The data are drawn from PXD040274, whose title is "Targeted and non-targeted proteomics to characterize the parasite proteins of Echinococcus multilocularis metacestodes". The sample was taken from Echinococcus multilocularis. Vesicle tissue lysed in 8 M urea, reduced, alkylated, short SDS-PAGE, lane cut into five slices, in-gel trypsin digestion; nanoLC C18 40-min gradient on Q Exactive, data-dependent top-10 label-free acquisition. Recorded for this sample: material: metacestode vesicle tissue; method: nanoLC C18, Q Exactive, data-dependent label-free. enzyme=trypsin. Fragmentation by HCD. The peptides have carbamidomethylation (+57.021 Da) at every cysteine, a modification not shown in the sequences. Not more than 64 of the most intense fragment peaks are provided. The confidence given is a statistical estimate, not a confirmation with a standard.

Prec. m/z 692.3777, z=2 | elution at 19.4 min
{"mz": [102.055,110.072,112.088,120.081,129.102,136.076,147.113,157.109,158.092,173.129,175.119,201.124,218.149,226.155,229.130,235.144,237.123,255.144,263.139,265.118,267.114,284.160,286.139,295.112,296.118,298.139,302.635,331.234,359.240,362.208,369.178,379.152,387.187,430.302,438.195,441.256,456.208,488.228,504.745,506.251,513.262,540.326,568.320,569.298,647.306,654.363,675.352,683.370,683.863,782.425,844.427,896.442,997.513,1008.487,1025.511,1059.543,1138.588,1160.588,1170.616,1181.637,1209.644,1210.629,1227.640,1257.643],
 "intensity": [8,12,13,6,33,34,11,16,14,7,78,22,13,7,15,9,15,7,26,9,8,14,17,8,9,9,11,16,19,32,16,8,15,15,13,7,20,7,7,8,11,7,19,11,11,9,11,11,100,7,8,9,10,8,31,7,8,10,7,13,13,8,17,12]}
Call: RGLNVNQNEIAR
Posterior probability: 99%
Close rivals: none
Modifications: none | Molecular formula: C56H98N22O19 | Precursor mass error: +2.2 ppm | Bonds covered: 9 of 11 | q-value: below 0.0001 | Protein: Coronin (EmuJ_000258300, A0A087W2Q2) | Taxon: Echinococcus multilocularis | Neutral mass: 1382.741 Da | Residues whose order the peaks leave open: L3-N4, N8-E9
Ion assignments: 102.055 (imm. E); 112.088 (imm. R-17); 157.109 (y(1)-18); 158.092 (y(1)-17); 175.119 (y(1)); 229.130 (y(2)-17); 359.240 (y(3)); 441.256 (b(4)); 504.745 (b(9)-17^2); 513.262 (b(9)^2); 540.326 (b(5)); 654.363 (b(6)); 683.370 (prec-18^2); 683.863 (prec-17^2); 782.425 (b(7)); 844.427 (y(7)); 997.513 (a(9)); 1008.487 (b(9)-17); 1025.511 (b(9)); 1138.588 (b(10)); 1170.616 (y(10)); 1181.637 (a(11)); 1209.644 (b(11)); 1210.629 (y(11)-17); 1227.640 (y(11))
Further peaks fit a co-eluting peptide: KPTGELLGQTADR, 2+, precursor 693.37. Ions: 226.155 (b(2)); 647.306 (y(6)); 1059.543 (y(10)); 1160.588 (y(11)); 1257.643 (y(12))